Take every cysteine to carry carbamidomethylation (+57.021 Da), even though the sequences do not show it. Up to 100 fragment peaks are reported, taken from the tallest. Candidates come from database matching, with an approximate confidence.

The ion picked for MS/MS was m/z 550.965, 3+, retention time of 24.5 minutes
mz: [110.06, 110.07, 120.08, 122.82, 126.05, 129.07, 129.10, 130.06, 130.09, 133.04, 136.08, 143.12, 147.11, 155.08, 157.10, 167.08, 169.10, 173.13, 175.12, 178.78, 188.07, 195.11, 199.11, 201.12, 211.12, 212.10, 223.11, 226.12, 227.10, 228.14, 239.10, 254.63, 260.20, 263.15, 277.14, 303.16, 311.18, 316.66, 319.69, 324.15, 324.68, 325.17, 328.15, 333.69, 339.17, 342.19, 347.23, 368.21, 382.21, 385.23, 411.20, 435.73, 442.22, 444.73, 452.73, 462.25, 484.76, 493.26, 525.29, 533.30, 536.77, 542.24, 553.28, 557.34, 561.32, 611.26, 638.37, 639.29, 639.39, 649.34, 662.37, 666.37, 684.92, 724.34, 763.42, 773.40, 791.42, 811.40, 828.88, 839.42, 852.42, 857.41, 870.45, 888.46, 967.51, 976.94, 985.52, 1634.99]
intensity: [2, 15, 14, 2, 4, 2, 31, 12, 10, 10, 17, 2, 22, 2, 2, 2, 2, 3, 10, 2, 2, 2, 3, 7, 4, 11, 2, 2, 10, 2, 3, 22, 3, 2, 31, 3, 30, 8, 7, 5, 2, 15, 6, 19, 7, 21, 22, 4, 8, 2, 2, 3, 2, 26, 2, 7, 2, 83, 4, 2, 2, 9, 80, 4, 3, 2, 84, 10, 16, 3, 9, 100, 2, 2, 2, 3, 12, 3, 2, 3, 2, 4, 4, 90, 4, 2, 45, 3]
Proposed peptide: ARNPNLPPETVDSLK (near certain)
Explained intensity: 77%
Protein: Apolipoprotein D (APOD, P05090)
Species: Homo sapiens
Neutral mass: 1649.873 Da
Stretches of unproven order: A1-R2, P4-N5
Assignments: 666.37 b6; 888.46 y8; 638.37 a6; 493.26 y9^2; 553.28 b5; 985.52 y9; 129.10 y1-18; 277.14 b5^2; 444.73 y8^2; 347.23 y3; 147.11 y1; 342.19 b3; 333.69 b6^2; 325.17 b6-17^2; 791.42 y7; 212.10 int(NP); 227.10 int(PE); 130.09 y1-17; 639.29 int(PPETVD); 662.37 y6; 542.24 int(PETVD); 382.21 b7^2; 462.25 y4; 201.12 int(TV); 328.15 int(PET); 324.15 int(PPE); 525.29 a5; 967.51 y9-18; 211.12 b2-17; 870.45 y8-18; 260.20 y2; 435.73 y8-18^2; 649.34 b6-17; 773.40 y7-18; 173.13 int(TV-28); 561.32 y5; 199.11 int(PE-28); 195.11 int(PP); 228.14 b2; 763.42 b7; 324.68 b6-18^2

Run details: Source species: Homo sapiens. Sample details: material: urine; clinical group: healthy; extract: protein fraction (ultrafiltration retentate, digested); fraction: fraction 6; method: LC-MS/MS, Q Exactive. How were the ions fragmented? By HCD.